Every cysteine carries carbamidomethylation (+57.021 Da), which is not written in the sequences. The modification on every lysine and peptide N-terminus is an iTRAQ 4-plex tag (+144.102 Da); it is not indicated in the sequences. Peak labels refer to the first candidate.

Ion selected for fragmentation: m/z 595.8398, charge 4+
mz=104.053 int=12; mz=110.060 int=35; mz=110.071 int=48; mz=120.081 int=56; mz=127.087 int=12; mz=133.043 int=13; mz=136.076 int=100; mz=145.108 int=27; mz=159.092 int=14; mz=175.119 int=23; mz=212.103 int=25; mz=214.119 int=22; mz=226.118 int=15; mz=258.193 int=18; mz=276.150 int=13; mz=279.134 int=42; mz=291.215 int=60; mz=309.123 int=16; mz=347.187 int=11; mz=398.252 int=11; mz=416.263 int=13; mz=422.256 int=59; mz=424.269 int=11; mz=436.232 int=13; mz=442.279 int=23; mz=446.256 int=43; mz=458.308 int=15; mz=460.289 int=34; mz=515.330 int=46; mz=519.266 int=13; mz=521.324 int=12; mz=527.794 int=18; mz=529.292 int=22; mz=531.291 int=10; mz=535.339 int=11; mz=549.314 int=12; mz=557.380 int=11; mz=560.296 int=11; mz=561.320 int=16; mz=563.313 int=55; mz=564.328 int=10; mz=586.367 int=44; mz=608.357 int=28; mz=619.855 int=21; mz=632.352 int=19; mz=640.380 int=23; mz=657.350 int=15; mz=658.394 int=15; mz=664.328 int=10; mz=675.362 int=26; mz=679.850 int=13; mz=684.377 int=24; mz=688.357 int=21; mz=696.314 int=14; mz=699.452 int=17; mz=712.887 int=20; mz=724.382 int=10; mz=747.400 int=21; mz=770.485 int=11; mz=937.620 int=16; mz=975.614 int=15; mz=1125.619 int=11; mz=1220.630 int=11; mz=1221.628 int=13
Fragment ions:
175.119,y1 +R
458.308,y4 +AVI
515.330,y5 +G
586.367,y6 +A
699.452,y7 +I
770.485,y8 +A
527.794,b6²⁺
1125.619,b7 +A
563.313,b7²⁺
619.855,b8²⁺ +L
684.377,b9²⁺ +E
712.887,b10²⁺ +G
747.400,b11-H2O²⁺
136.076,Y immonium
145.108,intact tag
First choice: DKPVYYALEGSVAIAGAVIR [confident, 99%]
Modifications: only the fixed ones; Monoisotopic mass: 2379.3406 Da; Error: -4.4 ppm; Source protein: Glycerol kinase (Gk, Q64516); Organism: Mus musculus; Precursor neutral mass: 2379.330 Da

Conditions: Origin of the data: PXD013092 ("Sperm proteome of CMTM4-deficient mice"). Species: Mus musculus. Experimental condition: material: sperm; itraq mix: Cmtm4 knockout and wild type. The proteins underwent trypsin digestion. What were the spectra measured on? Q Exactive.